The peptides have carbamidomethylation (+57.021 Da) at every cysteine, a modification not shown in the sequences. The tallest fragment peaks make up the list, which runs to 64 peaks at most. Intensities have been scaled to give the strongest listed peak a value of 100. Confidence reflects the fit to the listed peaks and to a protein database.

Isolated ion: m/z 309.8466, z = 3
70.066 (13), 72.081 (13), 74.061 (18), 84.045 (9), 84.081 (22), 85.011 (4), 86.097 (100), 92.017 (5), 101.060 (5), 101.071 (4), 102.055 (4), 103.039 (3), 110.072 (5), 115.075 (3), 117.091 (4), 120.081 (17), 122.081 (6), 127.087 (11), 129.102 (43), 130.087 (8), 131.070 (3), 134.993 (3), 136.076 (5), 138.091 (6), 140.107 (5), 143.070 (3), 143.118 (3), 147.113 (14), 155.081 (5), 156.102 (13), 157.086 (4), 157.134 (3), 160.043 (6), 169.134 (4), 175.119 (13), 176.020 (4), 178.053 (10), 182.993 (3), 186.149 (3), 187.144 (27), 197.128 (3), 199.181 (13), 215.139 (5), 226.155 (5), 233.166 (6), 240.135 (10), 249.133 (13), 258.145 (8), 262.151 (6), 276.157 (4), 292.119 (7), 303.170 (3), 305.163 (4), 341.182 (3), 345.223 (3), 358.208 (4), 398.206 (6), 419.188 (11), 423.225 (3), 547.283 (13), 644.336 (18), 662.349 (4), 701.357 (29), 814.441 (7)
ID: LLGPKDER - 0.99
Modifications: none
Formula: C40H70N12O13
Calculated mass: 926.5185 Da
Precursor mass error: -0.6 ppm
Bonds covered: 6 of 7
Organism: Saccharomyces cerevisiae
Neutral mass: 926.518 Da
Explained peaks:
70.066: Imm-P
84.045: Imm-E-H2O
84.081: Imm-K-NH3
86.097: Imm-L/I
102.055: Imm-E
175.119: y1
199.181: a2
341.182: internal PKD
398.206: internal GPKD
419.188: y3
547.283: y4
644.336: y5
701.357: y6
814.441: y7

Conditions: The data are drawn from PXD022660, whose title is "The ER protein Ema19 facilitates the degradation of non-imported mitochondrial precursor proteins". The study covers Chlamydomonas reinhardtii and Saccharomyces cerevisiae. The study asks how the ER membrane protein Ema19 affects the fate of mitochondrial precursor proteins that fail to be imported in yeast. Sample conditions: material: cell lysate; medium: full medium with 2% glucose; extract: GFP-Trap co-immunoprecipitation, on-bead tryptic digest. Digestion: trypsin. Mass spectrometer used: Q Exactive HF. The software merged each recognised isotope cluster into one peak at charge 1.